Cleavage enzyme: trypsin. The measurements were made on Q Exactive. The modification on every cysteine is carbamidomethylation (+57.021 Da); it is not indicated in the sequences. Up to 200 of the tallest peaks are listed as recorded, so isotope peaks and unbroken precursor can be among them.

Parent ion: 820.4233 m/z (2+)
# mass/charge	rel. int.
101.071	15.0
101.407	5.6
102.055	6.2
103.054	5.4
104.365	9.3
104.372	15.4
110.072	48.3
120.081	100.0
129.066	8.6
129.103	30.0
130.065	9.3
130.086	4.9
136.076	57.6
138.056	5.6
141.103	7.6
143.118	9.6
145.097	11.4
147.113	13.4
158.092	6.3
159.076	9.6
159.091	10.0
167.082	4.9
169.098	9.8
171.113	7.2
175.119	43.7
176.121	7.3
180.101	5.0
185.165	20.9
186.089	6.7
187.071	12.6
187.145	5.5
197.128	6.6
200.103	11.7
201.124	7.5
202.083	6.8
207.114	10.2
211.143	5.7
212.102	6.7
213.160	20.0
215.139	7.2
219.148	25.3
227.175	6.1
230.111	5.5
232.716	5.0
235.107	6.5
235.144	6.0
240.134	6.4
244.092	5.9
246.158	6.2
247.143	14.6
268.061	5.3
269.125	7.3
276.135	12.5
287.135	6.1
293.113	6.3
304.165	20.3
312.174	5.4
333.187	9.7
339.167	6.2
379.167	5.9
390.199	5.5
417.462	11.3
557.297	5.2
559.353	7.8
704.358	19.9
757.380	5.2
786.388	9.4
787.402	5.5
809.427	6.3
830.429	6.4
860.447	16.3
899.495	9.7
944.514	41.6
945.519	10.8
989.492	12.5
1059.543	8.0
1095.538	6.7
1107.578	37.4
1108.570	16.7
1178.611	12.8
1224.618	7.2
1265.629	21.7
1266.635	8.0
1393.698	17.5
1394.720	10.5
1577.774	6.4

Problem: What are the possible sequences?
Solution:
1) VFGASAYGAQEILASR - 99%

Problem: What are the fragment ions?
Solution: 101.071 = imm Q, 102.055 = imm E, 120.081 = imm F, 136.076 = imm Y, 158.092 = y1-NH3, 175.119 = y1, 176.121 = y1 iso1, 212.102 = ASA-H2O internal, 219.148 = a2, 230.111 = ASA internal, 247.143 = b2, 276.135 = FGA internal, 287.135 = GASA internal, 304.165 = b3, 333.187 = y3, 559.353 = y5, 944.514 = y9, 945.519 = y9 iso1, 1107.578 = y10, 1178.611 = y11, 1265.629 = y12, 1266.635 = y12 iso1, 1393.698 = y14

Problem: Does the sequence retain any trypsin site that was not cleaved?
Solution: The peptide contains none.

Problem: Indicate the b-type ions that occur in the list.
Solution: b2 and b3.

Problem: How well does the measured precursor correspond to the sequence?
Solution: The error is -2.8 ppm, given a calculated m/z of 820.4256.